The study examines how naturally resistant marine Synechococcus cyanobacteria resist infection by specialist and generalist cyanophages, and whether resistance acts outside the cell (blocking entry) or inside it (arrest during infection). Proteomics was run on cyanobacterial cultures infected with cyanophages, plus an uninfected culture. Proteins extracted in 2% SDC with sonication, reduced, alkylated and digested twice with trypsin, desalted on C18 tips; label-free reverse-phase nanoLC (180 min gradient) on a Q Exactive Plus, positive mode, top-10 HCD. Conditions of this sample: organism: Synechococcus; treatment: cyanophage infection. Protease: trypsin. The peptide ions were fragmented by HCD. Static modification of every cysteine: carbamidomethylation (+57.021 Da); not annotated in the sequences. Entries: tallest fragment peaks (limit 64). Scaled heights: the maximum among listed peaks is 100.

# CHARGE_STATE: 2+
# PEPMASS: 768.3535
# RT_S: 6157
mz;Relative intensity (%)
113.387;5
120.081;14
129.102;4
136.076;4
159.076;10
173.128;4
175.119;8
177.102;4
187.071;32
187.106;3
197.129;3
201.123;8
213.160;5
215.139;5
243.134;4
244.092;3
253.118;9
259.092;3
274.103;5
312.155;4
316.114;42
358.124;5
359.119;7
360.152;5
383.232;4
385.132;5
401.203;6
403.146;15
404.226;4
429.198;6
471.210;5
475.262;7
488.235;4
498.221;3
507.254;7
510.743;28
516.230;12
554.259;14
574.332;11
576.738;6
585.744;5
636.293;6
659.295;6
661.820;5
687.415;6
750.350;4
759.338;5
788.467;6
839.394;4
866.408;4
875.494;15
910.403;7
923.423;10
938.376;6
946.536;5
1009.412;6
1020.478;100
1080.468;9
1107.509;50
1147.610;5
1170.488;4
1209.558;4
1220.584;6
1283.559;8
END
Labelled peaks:
y1 +R	175.119
y5	507.254
y6 +E	636.293
y8 +VM	866.408
y9 +G	923.423
y10 +P	1020.478
y10(2+)	510.743
y11 +S	1107.509
y11(2+)	554.259
y12 +I	1220.584
b2 +GE	187.071
b3 +E	316.114
b4 +I	429.198
b5 +S	516.230
b5-H2O	498.221
a2	159.076
a4	401.203
a5	488.235
internal-IS-CO	173.128
internal-IS	201.123
internal-EI-CO	215.139
internal-EI	243.134
internal-EE	259.092
Sequence: GEEISPGVMESSASR 99%
Formula: C61H102N18O26S
Monoisotopic mass: 1534.6933 Da
Mass error: -0.6 ppm
Intensity explained: 60%
Bond coverage: 9 of 14
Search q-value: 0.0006